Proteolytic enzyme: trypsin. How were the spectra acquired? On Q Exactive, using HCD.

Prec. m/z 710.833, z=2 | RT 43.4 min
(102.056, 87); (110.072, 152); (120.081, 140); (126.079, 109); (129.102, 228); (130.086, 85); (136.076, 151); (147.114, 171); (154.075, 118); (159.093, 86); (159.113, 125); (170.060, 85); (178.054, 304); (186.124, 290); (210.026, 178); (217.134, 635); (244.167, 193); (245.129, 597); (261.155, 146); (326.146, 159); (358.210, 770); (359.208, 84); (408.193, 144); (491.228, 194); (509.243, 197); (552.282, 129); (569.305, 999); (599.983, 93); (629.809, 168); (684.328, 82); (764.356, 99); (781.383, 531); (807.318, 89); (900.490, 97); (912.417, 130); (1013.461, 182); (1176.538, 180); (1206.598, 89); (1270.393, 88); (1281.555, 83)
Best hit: PFYTMPDPNNPK
Certainty: 0.99
Modified residues: none | Calculated monoisotopic mass: 1419.6493 Da | Explained intensity: 71% | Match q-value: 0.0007 | Neutral mass: 1419.651 Da | Order taken from the database: P1-F2, P8-N9
What each peak is: 147.114 y(1) +K, 244.167 y(2) +P, 358.210 y(3) +N, 569.305 y(5) +PN, 684.328 y(6) +D, 781.383 y(7) +P, 912.417 y(8) +M, 1013.461 y(9) +T, 1176.538 y(10) +Y, 245.129 b(2) +PF, 408.193 b(3) +Y, 509.243 b(4) +T, 129.102 y(1)-H2O, 130.086 y(1)-NH3, 552.282 y(5)-NH3, 764.356 y(7)-NH3, 491.228 b(4)-H2O, 217.134 a(2), 326.146 internal PNN, 120.081 F immonium, 136.076 Y immonium